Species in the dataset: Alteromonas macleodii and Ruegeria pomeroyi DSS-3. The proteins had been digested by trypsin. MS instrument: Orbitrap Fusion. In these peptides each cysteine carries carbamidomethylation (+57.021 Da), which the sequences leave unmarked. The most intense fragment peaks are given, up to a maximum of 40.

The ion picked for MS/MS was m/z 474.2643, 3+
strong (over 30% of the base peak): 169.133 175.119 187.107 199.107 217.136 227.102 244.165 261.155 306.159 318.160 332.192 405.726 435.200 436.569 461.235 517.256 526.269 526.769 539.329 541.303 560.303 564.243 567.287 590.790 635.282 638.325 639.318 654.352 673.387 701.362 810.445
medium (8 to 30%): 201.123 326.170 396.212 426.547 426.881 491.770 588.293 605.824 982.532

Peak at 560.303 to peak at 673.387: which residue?
Spacing 113.084 -> leucine or isoleucine (L/I), residue mass 113.084.

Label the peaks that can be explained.
y2-NH3 (187.107) | y3 (261.155) | PEV internal (326.170) | y4 (332.192) | y8^2 (405.726) | y13^3 (436.569) | y5 (461.235) | y10^2 (491.770) | y11^2 (541.303) | y6 (560.303) | y12^2 (605.824) | y13^2 (654.352) | y7 (673.387) | y8 (810.445) | y10 (982.532)

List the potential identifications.
  IPEVTAHLVEAGGK	99%